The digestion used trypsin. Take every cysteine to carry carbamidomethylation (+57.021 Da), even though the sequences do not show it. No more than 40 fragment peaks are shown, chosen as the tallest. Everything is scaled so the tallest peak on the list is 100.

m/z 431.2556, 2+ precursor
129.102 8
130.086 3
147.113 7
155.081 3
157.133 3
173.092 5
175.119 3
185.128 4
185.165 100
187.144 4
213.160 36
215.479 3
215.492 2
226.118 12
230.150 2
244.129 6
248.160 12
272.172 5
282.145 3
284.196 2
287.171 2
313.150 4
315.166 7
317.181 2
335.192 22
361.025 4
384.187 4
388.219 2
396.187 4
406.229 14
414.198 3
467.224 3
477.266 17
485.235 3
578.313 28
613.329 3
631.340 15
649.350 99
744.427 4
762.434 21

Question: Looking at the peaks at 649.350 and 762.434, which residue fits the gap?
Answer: That is a gap of 113.084, so it matches leucine or isoleucine (L/I) (residue mass 113.084).

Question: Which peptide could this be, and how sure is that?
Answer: VLATAASTK
Estimated probability: 0.99
Next best: none close

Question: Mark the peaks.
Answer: 147.113 -> y1+, 248.160 -> y2+, 335.192 -> y3+, 406.229 -> y4+, 477.266 -> y5+, 578.313 -> y6+, 649.350 -> y7+, 762.434 -> y8+, 213.160 -> b2+, 284.196 -> b3+, 129.102 -> y1-H2O+, 130.086 -> y1-NH3+, 230.150 -> y2-H2O+, 317.181 -> y3-H2O+, 388.219 -> y4-H2O+, 631.340 -> y7-H2O+, 744.427 -> y8-H2O+, 185.165 -> a2+, 155.081 -> internal AT-H2O, 157.133 -> internal LA-CO, 173.092 -> internal AT, 185.128 -> internal LA, 226.118 -> internal ATA-H2O, 244.129 -> internal ATA, 315.166 -> internal ATAA

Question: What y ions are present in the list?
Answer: y1, y2, y3, y4, y5, y6, y7 and y8.

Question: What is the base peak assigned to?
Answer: The ion a2+ accounts for m/z 185.165: the first 2 residues (VL), charge 1+, minus CO.

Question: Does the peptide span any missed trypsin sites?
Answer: No missed sites.